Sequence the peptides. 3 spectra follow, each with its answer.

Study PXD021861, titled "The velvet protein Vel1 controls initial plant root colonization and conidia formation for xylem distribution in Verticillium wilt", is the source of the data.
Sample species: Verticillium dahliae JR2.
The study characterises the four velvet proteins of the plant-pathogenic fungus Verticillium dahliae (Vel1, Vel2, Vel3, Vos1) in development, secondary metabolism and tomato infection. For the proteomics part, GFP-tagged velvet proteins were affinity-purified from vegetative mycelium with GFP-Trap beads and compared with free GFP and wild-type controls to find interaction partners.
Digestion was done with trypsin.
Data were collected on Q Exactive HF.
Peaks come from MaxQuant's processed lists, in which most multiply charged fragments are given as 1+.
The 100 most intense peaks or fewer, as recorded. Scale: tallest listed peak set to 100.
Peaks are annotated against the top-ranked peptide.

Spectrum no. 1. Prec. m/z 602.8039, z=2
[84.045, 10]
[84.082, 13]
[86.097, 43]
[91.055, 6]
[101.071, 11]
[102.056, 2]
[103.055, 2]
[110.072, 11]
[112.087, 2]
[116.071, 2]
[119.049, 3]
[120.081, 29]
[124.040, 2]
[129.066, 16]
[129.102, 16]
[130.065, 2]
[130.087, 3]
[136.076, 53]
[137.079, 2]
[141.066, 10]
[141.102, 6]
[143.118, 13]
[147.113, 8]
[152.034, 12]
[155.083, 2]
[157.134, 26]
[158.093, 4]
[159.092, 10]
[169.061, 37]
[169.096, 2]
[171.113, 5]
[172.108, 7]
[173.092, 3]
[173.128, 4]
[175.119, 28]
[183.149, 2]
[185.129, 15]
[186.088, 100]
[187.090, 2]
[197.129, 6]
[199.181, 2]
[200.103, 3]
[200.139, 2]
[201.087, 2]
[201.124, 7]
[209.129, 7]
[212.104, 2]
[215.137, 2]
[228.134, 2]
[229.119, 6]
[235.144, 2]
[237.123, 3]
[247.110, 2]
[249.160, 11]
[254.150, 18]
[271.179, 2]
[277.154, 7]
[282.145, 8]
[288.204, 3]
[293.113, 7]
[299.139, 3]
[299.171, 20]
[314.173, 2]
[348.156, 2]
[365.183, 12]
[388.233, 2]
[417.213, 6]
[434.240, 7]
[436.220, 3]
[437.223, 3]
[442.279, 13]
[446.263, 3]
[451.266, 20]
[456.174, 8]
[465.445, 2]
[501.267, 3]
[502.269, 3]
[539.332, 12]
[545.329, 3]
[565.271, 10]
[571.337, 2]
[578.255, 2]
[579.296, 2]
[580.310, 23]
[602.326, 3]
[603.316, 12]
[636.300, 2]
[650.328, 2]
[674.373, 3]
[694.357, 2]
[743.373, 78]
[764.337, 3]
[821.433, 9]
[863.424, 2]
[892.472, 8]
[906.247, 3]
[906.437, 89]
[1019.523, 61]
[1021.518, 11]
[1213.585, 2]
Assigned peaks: y1 +R (175.119), y2 +L (288.204), y3 +Y (451.266), y4 +E (580.310), y5 +Y (743.373), y6 +Y (906.437), y7 +L (1019.523), b2 +GQ (186.088), b3 +L (299.171), y3-NH3 (434.240), b2-NH3 (169.061), b3-NH3 (282.145), a2 (158.093), a3 (271.179), int(LY-CO) (249.160), int(LY) (277.154), int(YE) (293.113), int(YYE) (456.174), immonium E-H2O (84.045), immonium L/I (86.097), immonium Q (101.071), immonium E (102.056), immonium R-NH3 (112.087), immonium Y (136.076), immonium Y 13C (137.079), b2 13C (187.090)
First choice: GQLYYEYLR
Probability: 99%
Modified residues: none
Chemical formula: C57H81N13O16
Theoretical neutral mass: 1203.5924 Da
Share of listed intensity explained: 59%

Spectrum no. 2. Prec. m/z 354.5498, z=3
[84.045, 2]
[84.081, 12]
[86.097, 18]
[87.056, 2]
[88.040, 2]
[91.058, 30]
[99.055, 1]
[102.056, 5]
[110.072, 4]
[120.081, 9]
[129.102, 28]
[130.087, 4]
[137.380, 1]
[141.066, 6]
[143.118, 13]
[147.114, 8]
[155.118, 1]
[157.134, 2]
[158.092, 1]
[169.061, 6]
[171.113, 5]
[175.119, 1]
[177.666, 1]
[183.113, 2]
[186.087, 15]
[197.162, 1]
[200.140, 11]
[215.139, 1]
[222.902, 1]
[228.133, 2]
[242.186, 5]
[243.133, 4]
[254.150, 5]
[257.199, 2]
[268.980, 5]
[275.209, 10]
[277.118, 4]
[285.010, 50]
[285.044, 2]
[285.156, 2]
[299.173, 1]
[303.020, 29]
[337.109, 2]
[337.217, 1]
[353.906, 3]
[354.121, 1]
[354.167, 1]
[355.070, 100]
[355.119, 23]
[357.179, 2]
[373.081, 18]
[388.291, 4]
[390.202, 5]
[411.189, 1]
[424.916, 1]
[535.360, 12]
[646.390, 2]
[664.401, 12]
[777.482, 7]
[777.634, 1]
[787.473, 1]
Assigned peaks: y1 +K (147.114), y2 +K (275.209), y3 +L (388.291), y4 +F (535.360), y5 +E (664.401), y6 +L (777.482), b2 +VA (171.113), b3 +N (285.156), y1-H2O (129.102), y1-NH3 (130.087), y2-H2O (257.199), y5-H2O (646.390), a2 (143.118), int(ANL) (299.173), int(NLE) (357.179), int(LEF) (390.202), immonium E-H2O (84.045), immonium K-NH3 (84.081), immonium L/I (86.097), immonium N (87.056), immonium E (102.056), immonium F (120.081)
First choice: VANLEFLKK
Probability: 99%
Modified residues: none
Chemical formula: C50H84N12O13
Theoretical neutral mass: 1060.6281 Da
Share of listed intensity explained: 32%

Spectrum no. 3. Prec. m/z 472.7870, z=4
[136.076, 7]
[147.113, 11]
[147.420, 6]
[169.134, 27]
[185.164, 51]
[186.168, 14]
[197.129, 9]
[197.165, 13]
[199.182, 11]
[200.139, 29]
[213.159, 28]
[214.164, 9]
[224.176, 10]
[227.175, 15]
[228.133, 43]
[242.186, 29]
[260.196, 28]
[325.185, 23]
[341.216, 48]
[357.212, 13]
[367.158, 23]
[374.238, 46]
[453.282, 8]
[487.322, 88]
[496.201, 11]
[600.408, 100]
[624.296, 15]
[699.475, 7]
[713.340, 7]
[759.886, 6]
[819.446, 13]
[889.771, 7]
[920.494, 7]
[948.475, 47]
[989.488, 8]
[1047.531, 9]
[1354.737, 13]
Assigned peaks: y1 +K (147.113), y2 +I (260.196), y3 +N (374.238), y4 +I (487.322), y5 +L (600.408), y6 +V (699.475), b2 +KI (242.186), y3-NH3 (357.212), b2-H2O (224.176), int(PV-CO) (169.134), int(VL-CO) (185.164), int(PV) (197.129), int(LI-CO) (199.182), int(VQ-CO) (200.139), int(VL) (213.159), int(LI) (227.175), int(VQ) (228.133), int(PVQ) (325.185), int(LIN) (341.216), int(PGPD) (367.158), int(PVQK) (453.282), int(PGPDE) (496.201), int(VL-CO) 13C (186.168), int(VL) 13C (214.164)
First choice: KIPVQKPGPDEVLINIK
Probability: 90%
Modified residues: none
Chemical formula: C87H150N22O24
Theoretical neutral mass: 1887.1193 Da
Share of listed intensity explained: 81%